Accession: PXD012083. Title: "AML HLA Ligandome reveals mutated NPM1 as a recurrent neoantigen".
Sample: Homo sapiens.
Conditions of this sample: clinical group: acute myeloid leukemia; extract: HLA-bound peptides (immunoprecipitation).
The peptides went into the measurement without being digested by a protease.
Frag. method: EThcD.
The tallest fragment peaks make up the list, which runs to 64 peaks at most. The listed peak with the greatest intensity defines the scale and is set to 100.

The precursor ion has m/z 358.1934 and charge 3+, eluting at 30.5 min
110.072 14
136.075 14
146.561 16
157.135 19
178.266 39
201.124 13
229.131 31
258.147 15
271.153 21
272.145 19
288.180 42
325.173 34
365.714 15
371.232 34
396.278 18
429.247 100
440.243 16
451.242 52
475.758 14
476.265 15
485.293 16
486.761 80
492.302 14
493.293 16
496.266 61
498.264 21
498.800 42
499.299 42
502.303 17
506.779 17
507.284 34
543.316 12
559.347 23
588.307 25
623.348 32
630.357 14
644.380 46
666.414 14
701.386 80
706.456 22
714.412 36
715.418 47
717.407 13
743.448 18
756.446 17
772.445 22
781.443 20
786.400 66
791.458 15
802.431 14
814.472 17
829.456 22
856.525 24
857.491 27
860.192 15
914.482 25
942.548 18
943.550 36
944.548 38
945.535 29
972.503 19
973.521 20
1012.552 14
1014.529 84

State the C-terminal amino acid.
Valine [V].

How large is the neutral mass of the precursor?
First m/z − 1.00728, then × 3: 1071.558 Da.

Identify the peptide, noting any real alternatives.
NRYHIRDV (confident, 99%)

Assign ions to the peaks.
- y4, 502.303
- y6, 802.431
- z5, 623.348
- z6, 786.400
- b2, 271.153
- c2, 288.180
- c3, 451.242
- c4, 588.307
- c5, 701.386
- c6, 857.491
- c6²⁺, 429.247
- c7, 972.503
- c7²⁺, 486.761
- imm(H), 110.072
- imm(Y), 136.075

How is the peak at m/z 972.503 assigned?
That's c7 at m/z 972.503, in other words the first 7 residues (NRYHIRD), charge 1+.

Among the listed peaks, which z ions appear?
z5 and z6.

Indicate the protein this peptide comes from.
Asparagine--tRNA ligase, cytoplasmic (NARS1, O43776), residues 529 to 536.

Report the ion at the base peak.
m/z 429.247: c6²⁺, the first 6 residues (NRYHIR), charge 2+.